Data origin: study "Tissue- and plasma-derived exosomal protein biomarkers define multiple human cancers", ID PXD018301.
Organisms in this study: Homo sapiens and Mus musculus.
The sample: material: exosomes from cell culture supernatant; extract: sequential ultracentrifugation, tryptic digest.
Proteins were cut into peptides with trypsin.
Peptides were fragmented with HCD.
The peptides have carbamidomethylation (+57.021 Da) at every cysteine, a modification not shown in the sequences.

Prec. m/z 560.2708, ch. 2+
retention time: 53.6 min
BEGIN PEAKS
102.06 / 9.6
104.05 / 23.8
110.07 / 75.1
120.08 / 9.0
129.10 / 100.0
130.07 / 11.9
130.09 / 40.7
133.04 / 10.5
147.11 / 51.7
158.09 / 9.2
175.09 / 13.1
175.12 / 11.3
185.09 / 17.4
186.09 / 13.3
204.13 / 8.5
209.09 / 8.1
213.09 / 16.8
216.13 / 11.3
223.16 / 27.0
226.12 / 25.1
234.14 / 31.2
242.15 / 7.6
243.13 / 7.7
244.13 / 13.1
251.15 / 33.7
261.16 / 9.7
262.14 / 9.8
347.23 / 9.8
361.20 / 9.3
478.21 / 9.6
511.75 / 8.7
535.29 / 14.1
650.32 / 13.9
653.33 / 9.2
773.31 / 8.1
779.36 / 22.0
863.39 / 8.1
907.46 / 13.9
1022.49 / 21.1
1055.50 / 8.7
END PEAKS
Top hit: PDKEDGMLSK [near certain, 99%]
Formula: C46H78N12O18S
Theoretical neutral mass: 1118.5278 Da
Explained intensity: 57%
Bonds covered: 8 of 9
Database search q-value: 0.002
Observed mass: 1118.527 Da
Peak assignments: E immonium 102.06, M immonium 104.05, y(1)-H2O+ 129.10, y(1)-NH3+ 130.09, y(1)+ 147.11, a(2)+ 185.09, b(2)+ 213.09, y(2)-H2O+ 216.13, y(2)+ 234.14, internal-DK 244.13, y(3)+ 347.23, b(9)-H2O++ 478.21, y(9)++ 511.75, y(5)+ 535.29, y(6)+ 650.32, b(7)+ 773.31, y(7)+ 779.36, y(8)+ 907.46, y(9)+ 1022.49